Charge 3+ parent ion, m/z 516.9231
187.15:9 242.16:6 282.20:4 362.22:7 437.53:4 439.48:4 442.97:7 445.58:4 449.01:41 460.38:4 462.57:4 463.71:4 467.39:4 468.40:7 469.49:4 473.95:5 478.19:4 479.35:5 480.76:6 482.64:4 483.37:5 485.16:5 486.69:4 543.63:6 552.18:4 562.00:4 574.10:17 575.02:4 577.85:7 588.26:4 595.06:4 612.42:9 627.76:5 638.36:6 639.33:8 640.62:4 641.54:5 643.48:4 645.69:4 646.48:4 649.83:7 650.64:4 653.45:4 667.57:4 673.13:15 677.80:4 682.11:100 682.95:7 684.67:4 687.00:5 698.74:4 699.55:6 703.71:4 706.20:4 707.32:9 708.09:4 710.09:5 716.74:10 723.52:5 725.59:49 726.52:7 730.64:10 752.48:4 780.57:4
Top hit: VSSETHQGPGTPESK[Label:13C(6)15N(2)] - 99%
Mods: a heavy SILAC label on K15
Molecular formula: C57[13C]6H101N17[15N]2O26
Monoisotopic mass: 1547.7307 Da
Precursor mass error: +10.8 ppm
Matched intensity: 50%
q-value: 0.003
From protein: Nuclear mitotic apparatus protein 1 (Numa1, E9Q7G0)
Location: 1972-1986
Species: Mus musculus
Measured neutral mass: 1547.747 Da
What each peak is:
187.15 9 b2
242.16 6 y2
282.20 4 ?
362.22 7 ?
437.53 4 ?
439.48 4 ?
442.97 7 ?
445.58 4 ?
449.01 41 y13-H2O+++
460.38 4 ?
462.57 4 ?
463.71 4 ?
467.39 4 ?
468.40 7 y4
469.49 4 ?
473.95 5 ?
478.19 4 ?
479.35 5 ?
480.76 6 ?
482.64 4 ?
483.37 5 ?
485.16 5 ?
486.69 4 ?
543.63 6 ?
552.18 4 ?
562.00 4 ?
574.10 17 y11++
575.02 4 ?
577.85 7 ?
588.26 4 ?
595.06 4 ?
612.42 9 ?
627.76 5 ?
638.36 6 ?
639.33 8 ?
640.62 4 ?
641.54 5 ?
643.48 4 ?
645.69 4 ?
646.48 4 ?
649.83 7 ?
650.64 4 ?
653.45 4 ?
667.57 4 ?
673.13 15 y13-H2O++
677.80 4 ?
682.11 100 y13++
682.95 7 ?
684.67 4 ?
687.00 5 ?
698.74 4 ?
699.55 6 ?
703.71 4 ?
706.20 4 ?
707.32 9 ?
708.09 4 ?
710.09 5 ?
716.74 10 y14-H2O++ or y14-NH3++
723.52 5 y7
725.59 49 y14++
726.52 7 ?
730.64 10 ?
752.48 4 ?
780.57 4 y8

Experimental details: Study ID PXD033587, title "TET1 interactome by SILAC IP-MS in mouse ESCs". The sample under study is from Mus musculus. Digested with trypsin. Spectra from LTQ Orbitrap Velos, fragmentation method CID. Fragment tolerance: 0.5 m/z.